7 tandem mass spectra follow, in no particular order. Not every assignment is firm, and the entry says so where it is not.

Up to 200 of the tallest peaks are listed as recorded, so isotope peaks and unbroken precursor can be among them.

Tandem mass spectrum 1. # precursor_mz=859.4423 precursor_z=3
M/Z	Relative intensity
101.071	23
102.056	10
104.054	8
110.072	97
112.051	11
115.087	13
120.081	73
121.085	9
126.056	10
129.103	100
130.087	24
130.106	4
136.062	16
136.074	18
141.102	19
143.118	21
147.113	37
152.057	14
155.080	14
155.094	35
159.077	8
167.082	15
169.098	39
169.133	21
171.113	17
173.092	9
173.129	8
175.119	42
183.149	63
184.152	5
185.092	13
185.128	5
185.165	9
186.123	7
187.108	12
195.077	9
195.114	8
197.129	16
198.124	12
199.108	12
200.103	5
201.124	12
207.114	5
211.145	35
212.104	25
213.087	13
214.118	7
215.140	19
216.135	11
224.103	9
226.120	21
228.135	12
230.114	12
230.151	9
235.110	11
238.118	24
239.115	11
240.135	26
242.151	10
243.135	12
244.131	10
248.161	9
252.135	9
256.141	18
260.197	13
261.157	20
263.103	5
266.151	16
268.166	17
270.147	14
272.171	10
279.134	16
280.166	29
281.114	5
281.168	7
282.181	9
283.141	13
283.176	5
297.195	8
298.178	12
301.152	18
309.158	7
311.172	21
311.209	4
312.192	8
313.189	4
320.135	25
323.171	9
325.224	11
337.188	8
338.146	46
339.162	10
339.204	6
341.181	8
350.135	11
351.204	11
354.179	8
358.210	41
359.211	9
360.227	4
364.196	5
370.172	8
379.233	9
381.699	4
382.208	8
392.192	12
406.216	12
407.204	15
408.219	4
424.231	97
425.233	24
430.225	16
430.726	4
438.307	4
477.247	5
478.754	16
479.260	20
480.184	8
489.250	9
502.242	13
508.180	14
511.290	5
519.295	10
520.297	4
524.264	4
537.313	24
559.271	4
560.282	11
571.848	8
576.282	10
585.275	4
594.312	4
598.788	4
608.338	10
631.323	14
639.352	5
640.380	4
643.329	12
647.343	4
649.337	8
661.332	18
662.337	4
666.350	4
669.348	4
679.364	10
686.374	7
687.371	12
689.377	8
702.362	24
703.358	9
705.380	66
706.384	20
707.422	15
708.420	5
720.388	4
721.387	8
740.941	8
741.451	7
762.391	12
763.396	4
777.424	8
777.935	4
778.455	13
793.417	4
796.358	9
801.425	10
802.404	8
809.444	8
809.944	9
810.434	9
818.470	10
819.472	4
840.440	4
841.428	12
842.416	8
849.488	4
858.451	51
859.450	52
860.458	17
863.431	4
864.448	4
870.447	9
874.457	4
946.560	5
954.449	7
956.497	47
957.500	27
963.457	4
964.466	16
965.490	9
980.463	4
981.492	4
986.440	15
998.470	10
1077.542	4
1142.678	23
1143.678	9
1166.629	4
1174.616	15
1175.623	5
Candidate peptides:
  EAHPPAPNTT(ph)PGLAPVKIPSTTATK, probability 0.65
  EAHPPAPNT(ph)TPGLAPVKIPSTTATK, probability 0.25
The fragments leave the site open.
Protein's organism: Neurospora crassa | Measured neutral mass: 2575.305 Da
Identified fragments for the first candidate: 102.056 a1+, 110.072 immonium H, 129.103 y1-H2O+, 130.087 y1-NH3+, 130.106 y1-H2O+ M+1, 147.113 y1+, 173.092 a2+, 230.151 y2-H2O+, 248.161 y2+, 320.135 b3-H2O+, 338.146 b3+, 571.848 y11++, 585.275 b6-H2O+, 687.371 y7-H2O+, 705.380 y7+, 706.384 y7+ M+1, 740.941 y15++, 818.470 y8+, 819.472 y8+ M+1, 946.560 y9+, 998.470 b10-H3PO4+, 1142.678 y11+, 1143.678 y11+ M+1, 1166.629 b24-H3PO4++

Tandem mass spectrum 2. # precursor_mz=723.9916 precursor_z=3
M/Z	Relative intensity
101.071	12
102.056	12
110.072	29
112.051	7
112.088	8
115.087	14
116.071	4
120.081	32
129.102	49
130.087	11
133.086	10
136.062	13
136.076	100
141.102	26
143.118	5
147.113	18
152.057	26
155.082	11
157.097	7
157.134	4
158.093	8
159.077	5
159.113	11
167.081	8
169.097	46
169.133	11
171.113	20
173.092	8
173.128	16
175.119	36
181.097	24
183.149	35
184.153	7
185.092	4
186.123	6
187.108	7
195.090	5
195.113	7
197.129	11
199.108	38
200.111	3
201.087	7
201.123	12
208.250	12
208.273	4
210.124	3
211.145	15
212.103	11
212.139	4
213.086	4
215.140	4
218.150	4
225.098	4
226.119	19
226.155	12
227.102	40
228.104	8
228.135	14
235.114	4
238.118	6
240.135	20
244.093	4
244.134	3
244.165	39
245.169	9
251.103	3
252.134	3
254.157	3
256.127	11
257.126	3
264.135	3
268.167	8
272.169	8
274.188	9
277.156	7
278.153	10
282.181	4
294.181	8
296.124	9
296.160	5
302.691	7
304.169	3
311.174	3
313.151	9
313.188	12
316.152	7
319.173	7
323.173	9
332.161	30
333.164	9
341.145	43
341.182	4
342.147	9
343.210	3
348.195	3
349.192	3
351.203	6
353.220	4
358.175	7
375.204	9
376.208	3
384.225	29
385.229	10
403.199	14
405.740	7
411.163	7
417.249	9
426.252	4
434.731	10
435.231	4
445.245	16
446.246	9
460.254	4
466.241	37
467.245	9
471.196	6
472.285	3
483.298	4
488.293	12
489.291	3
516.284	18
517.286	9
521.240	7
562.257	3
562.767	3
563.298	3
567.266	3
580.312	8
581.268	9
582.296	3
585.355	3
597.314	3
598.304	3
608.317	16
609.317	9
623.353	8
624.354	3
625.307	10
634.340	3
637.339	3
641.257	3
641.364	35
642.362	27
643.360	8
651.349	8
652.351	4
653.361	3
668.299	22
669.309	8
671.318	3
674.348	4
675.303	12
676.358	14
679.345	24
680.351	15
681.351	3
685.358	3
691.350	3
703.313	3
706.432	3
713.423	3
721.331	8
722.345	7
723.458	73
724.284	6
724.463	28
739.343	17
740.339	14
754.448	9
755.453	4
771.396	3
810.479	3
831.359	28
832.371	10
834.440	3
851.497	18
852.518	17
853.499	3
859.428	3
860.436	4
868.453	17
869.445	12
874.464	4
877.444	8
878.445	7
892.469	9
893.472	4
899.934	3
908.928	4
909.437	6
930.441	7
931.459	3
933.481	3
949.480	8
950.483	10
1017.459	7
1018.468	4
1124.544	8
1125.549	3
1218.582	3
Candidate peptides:
  SSVPRPQS(ph)AYSVYSDFGSR, probability 0.35
  SS(ph)VPRPQSAYSVYSDFGSR, probability 0.30
  S(ph)SVPRPQSAYSVYSDFGSR, probability 0.25
  SSVPRPQSAY(ph)SVYSDFGSR, probability 0.05
The fragments leave the site open.
Protein's organism: Neurospora crassa | Measured neutral mass: 2168.953 Da
Identified fragments for the first candidate: 101.071 immonium Q, 112.088 immonium R-NH3, 120.081 immonium F, 136.076 immonium Y, 158.093 y1-NH3+, 175.119 y1+, 256.127 b3-H2O+, 319.173 y3+, 466.241 y4+, 467.245 y4+ M+1, 581.268 y5+, 668.299 y6+, 831.359 y7+, 892.469 b9-H3PO4+, 893.472 b9-H3PO4+ M+1, 899.934 y16-H3PO4++, 930.441 y8+, 1017.459 y9+, 1018.468 y9+ M+1

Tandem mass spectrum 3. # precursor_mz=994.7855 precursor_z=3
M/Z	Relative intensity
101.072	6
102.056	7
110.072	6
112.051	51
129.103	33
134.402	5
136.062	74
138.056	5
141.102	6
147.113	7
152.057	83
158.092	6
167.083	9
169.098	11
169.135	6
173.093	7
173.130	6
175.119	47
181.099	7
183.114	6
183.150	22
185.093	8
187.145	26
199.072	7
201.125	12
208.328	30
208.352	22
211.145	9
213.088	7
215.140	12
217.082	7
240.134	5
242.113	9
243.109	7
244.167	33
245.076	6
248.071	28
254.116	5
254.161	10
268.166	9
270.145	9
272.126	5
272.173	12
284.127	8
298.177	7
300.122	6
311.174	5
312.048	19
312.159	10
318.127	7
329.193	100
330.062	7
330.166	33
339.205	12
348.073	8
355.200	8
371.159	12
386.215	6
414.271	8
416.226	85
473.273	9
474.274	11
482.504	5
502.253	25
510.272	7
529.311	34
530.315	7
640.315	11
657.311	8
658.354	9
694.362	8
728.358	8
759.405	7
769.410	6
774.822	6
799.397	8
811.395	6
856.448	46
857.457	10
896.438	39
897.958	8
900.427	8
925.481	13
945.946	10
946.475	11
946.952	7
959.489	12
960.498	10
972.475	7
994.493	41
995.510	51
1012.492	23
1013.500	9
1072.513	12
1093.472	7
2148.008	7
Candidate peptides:
  LSETASSPIQNGTSEANNASS(ph)PTELSPGR, probability 0.85
  none of these, probability 0.15
Calculated monoisotopic mass: 2981.3251 Da | Matched intensity: 35% | Protein's organism: Neurospora crassa | Measured neutral mass: 2981.335 Da
Identified fragments: 101.072 immonium Q, 102.056 immonium E, 158.092 y1-NH3+, 173.130 a2+, 175.119 y1+, 183.114 b2-H2O+, 201.125 b2+, 242.113 internal SPG, 254.116 internal SSP-H2O, 272.126 internal SSP, 298.177 internal SPI, 312.159 b3-H2O+, 329.193 y3+, 330.166 b3+, 339.205 internal PIQ, 355.200 internal LSPG, 416.226 y4+, 502.253 b5+, 510.272 internal PIQNG, 529.311 y5+, 530.315 y5+ M+1, 658.354 y6+, 759.405 y7+, 856.448 y8+, 857.457 y8+ M+1, 925.481 y9-H3PO4+, 1093.472 y10-NH3+

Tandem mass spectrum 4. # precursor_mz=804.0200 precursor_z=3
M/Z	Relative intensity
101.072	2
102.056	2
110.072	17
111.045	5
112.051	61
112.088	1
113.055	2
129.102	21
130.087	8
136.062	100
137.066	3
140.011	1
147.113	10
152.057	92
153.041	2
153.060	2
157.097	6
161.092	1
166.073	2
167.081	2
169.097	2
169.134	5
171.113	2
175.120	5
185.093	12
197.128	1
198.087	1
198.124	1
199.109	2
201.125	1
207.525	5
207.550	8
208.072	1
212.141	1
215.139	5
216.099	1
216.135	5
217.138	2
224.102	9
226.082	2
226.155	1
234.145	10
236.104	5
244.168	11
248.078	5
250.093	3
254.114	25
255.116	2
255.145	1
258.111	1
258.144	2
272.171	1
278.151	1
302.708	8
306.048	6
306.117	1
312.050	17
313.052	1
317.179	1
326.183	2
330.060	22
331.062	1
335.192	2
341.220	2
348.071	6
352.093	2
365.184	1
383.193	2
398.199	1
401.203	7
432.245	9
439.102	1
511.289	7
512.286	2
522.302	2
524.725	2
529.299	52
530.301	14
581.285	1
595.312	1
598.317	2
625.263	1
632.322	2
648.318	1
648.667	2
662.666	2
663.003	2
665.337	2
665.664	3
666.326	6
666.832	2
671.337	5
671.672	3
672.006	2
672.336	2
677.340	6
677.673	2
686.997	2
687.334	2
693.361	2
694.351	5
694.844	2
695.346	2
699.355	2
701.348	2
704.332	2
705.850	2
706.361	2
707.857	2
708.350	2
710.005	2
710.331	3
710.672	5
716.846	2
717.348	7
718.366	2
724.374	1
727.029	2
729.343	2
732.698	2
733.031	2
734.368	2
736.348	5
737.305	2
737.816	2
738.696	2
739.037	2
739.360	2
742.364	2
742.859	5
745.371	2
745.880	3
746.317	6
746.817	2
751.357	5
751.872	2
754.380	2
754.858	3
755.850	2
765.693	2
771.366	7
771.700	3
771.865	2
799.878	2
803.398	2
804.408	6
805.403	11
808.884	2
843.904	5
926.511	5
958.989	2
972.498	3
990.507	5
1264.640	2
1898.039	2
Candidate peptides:
  SPS(ph)PVRSPVSSSGGHNTS(ph)PPTSK, probability 0.50
  SPSPVRSPVS(ph)SSGGHNTS(ph)PPTSK, probability 0.15
  SPSPVRS(ph)PVSSSGGHNTS(ph)PPTSK, probability 0.10
  SPSPVRSPVSS(ph)SGGHNTS(ph)PPTSK, probability 0.10
  none of these, probability 0.15
The fragments leave the site open.
Protein's organism: Neurospora crassa | Measured neutral mass: 2409.038 Da
Identified fragments for the first candidate: 110.072 immonium H, 112.088 immonium R-NH3, 129.102 y1-H2O+, 130.087 y1-NH3+, 147.113 y1+, 157.097 a2+, 167.081 b2-H2O+, 185.093 b2+, 216.135 y2-H2O+, 217.138 y2-H2O+ M+1, 234.145 y2+, 254.114 b3-H3PO4+, 255.116 b3-H3PO4+ M+1, 317.179 y3-H2O+, 335.192 y3+, 352.093 b3+, 383.193 internal PPTS, 432.245 y4+, 511.289 y5-H2O+, 524.725 y9++, 529.299 y5+, 530.301 y5+ M+1, 598.317 y6-H3PO4+, 625.263 y12++, 686.997 y20+++, 687.334 y20+++ M+1, 701.348 b15-H3PO4++, 771.366 p-H3PO4+++, 771.700 p-H3PO4+++ M+1, 1264.640 b14-H3PO4+

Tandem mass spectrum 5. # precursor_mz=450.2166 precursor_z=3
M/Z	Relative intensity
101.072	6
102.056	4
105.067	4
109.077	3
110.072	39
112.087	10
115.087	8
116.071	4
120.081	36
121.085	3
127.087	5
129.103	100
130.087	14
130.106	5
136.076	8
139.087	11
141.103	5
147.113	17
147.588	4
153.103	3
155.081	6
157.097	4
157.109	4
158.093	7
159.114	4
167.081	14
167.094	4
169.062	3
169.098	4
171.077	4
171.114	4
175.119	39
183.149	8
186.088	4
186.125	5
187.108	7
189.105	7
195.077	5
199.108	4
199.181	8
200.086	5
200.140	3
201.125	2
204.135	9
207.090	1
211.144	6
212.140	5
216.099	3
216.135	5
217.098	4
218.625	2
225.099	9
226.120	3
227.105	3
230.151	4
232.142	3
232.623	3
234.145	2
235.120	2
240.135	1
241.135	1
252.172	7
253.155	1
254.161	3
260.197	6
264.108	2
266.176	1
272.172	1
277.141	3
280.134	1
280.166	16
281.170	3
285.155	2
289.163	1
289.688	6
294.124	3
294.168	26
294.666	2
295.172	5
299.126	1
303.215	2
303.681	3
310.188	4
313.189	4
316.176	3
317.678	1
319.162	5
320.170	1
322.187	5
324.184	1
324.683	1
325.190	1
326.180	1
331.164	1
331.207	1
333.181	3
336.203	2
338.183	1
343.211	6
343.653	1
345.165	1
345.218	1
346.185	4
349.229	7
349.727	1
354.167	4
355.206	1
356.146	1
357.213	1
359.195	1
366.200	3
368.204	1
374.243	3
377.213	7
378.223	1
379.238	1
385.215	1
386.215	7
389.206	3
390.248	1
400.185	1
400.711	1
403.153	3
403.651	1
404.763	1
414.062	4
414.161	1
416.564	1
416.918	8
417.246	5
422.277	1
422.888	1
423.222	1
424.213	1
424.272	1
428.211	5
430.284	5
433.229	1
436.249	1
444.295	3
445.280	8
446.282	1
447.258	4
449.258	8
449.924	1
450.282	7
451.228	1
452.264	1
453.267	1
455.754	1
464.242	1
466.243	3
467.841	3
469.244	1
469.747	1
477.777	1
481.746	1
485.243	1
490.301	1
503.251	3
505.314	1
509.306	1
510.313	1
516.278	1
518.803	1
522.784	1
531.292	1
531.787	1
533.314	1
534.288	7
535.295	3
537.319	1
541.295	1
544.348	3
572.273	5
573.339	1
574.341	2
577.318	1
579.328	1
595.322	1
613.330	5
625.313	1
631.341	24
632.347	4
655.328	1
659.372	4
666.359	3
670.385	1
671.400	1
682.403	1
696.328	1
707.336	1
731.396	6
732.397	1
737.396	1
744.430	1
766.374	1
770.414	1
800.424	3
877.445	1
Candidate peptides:
  RHT(ph)SQDVANLK, probability 0.80
  RHTS(ph)QDVANLK, probability 0.15
The fragments leave the site open.
Protein's organism: Neurospora crassa | Measured neutral mass: 1347.628 Da
Identified fragments for the first candidate: 101.072 immonium Q, 110.072 immonium H, 112.087 immonium R-NH3, 129.103 y1-H2O+, 130.087 y1-NH3+, 130.106 y1-H2O+ M+1, 147.113 y1+, 147.588 b2++, 189.105 b3-H3PO4++, 232.623 b4-H3PO4++, 260.197 y2+, 266.176 a2+, 277.141 b2-NH3+, 294.168 b2+, 295.172 b2+ M+1, 354.167 b6-H3PO4++, 357.213 y3-NH3+, 374.243 y3+, 385.215 y7-H2O++, 403.153 b6++, 403.651 b6++ M+1, 445.280 y4+, 446.282 y4+ M+1, 464.242 b4-H3PO4+, 544.348 y5+, 659.372 y6+, 770.414 y7-NH3+

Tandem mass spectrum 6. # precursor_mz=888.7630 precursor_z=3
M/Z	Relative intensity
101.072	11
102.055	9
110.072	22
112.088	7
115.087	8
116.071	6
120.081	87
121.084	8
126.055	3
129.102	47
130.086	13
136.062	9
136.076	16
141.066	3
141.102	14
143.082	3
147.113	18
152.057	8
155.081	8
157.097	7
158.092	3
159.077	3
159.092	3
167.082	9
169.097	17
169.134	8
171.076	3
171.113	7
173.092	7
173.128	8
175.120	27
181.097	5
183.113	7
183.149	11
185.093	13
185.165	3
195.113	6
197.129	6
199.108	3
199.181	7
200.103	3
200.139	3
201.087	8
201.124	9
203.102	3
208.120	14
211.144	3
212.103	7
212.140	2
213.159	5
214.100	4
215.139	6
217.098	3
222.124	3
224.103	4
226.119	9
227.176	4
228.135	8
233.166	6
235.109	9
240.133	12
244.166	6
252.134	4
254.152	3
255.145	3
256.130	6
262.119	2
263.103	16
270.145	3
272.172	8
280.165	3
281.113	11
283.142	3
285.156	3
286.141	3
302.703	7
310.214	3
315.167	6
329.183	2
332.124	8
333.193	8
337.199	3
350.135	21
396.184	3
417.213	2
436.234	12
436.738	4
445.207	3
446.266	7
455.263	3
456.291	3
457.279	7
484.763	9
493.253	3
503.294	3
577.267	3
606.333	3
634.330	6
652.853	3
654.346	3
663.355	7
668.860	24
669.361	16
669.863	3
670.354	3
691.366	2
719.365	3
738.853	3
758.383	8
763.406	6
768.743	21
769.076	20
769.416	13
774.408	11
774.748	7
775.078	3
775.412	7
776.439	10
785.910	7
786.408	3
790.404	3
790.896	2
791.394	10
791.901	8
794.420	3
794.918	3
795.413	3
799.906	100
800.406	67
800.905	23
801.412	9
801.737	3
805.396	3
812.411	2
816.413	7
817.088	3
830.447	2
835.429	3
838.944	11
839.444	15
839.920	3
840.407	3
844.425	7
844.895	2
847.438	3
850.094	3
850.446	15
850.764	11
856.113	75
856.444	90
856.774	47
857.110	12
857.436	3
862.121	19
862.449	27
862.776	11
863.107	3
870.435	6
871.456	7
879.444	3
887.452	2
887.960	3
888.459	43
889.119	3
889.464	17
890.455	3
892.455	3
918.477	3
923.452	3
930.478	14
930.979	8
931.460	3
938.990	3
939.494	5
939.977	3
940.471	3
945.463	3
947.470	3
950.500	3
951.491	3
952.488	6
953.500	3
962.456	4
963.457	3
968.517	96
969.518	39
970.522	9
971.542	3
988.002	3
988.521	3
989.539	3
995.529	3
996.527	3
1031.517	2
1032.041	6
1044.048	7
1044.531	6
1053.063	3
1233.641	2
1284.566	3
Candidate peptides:
  FDSLNLSNAGSRPRT(ph)PPPSSSALGR, probability 0.90
Calculated monoisotopic mass: 2663.2817 Da | Matched intensity: 49% | Protein's organism: Neurospora crassa | Measured neutral mass: 2663.267 Da
Identified fragments: 112.088 immonium R-NH3, 120.081 immonium F, 121.084 immonium F M+1, 141.066 internal SA-H2O, 157.097 internal PS-CO, 158.092 y1-NH3+, 159.077 internal SA, 167.082 internal PS-H2O, 171.113 internal LG, 173.128 internal SL-CO, 175.120 y1+, 183.113 internal SL-H2O, 185.093 internal PS, 195.113 internal PP, 200.139 internal LN-CO, 201.124 internal SL, 228.135 internal LN, 235.109 a2+, 263.103 b2+, 315.167 internal SLN, 329.183 internal SALG, 332.124 b3-H2O+, 350.135 b3+, 436.234 y9++, 436.738 y9++ M+1, 445.207 b4-H2O+, 484.763 y10++, 503.294 y5+, 577.267 b5+, 652.853 y13-H3PO4++, 758.383 b14++, 774.408 y8+, 775.412 y8+ M+1, 799.906 b15-H3PO4++, 800.406 b15-H3PO4++ M+1, 800.905 b15-H3PO4++ M+2, 801.412 b15-H3PO4++ M+3, 856.113 p-H3PO4+++, 856.444 p-H3PO4+++ M+1, 856.774 p-H3PO4+++ M+2, 857.110 p-H3PO4+++ M+3, 871.456 y9+, 938.990 y19-H3PO4++, 939.494 y19-H3PO4++ M+1, 950.500 y10-H2O+, 951.491 y10-NH3+, 962.456 b9+, 963.457 b9+ M+1, 968.517 y10+, 969.518 y10+ M+1, 970.522 y10+ M+2, 995.529 y20-H3PO4++, 1044.531 y20++

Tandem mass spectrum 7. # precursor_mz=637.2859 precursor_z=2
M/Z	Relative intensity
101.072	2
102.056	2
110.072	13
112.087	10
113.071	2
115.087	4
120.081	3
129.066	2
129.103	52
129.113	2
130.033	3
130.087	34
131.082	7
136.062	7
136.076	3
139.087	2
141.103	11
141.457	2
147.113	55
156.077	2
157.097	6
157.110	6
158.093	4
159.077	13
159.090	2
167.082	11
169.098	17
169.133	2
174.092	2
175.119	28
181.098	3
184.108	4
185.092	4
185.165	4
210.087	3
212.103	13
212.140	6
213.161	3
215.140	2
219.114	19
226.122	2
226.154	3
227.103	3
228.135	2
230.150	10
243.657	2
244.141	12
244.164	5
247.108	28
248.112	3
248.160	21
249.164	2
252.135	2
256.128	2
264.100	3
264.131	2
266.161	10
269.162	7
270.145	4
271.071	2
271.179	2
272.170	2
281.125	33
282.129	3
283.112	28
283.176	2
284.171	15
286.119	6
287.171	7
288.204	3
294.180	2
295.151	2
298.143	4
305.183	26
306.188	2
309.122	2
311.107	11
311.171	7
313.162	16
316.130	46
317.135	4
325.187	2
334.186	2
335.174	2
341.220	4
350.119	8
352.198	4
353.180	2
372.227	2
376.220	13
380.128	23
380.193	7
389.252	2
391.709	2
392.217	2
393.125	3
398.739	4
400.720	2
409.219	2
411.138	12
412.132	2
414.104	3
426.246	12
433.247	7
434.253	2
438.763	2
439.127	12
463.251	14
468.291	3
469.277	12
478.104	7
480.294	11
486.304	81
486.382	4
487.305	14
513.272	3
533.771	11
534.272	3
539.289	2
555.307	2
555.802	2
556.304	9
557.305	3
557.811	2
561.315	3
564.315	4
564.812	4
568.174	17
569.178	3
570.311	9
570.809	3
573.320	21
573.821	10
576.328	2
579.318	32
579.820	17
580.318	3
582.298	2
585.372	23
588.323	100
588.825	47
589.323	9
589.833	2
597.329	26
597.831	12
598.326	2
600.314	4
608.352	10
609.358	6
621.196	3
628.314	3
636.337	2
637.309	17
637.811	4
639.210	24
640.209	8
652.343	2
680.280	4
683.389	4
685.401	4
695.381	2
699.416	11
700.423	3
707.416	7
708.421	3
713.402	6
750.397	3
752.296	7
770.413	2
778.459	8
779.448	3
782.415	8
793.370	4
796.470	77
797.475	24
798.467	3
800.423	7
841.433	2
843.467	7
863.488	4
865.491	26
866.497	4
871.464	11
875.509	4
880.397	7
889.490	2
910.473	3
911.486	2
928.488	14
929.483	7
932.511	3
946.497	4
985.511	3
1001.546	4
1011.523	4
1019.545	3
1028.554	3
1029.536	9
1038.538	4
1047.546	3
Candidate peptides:
  M(ox)YS(ph)PNVPTLR, probability 0.99
Calculated monoisotopic mass: 1272.5574 Da | Matched intensity: 27% | Protein's organism: Neurospora crassa | Measured neutral mass: 1272.557 Da
Identified fragments: 112.087 immonium R-NH3, 129.113 immonium R, 136.076 immonium Y, 157.110 y1-H2O+, 158.093 y1-NH3+, 175.119 y1+, 247.108 b2-CH4SO+, 248.112 b2-CH4SO+ M+1, 271.179 y2-NH3+, 283.112 a2+, 288.204 y2+, 311.107 b2+, 311.171 internal PNV, 372.227 y3-NH3+, 380.128 b3-H3PO4+, 389.252 y3+, 398.739 y7++, 414.104 b3-CH4SO+, 433.247 y8-H3PO4++, 468.291 y4-H2O+, 469.277 y4-NH3+, 478.104 b3+, 486.304 y4+, 487.305 y4+ M+1, 585.372 y5+, 699.416 y6+, 700.423 y6+ M+1, 778.459 y7-H2O+, 779.448 y7-NH3+, 796.470 y7+, 797.475 y7+ M+1, 865.491 y8-H3PO4+, 866.497 y8-H3PO4+ M+1, 1028.554 y9-H3PO4+

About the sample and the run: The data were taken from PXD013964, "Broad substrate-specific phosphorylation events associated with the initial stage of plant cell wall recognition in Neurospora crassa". The sample analysed here came from Neurospora crassa. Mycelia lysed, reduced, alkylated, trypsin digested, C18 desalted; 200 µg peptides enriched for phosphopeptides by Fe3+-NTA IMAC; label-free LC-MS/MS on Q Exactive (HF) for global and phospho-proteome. enzyme=trypsin.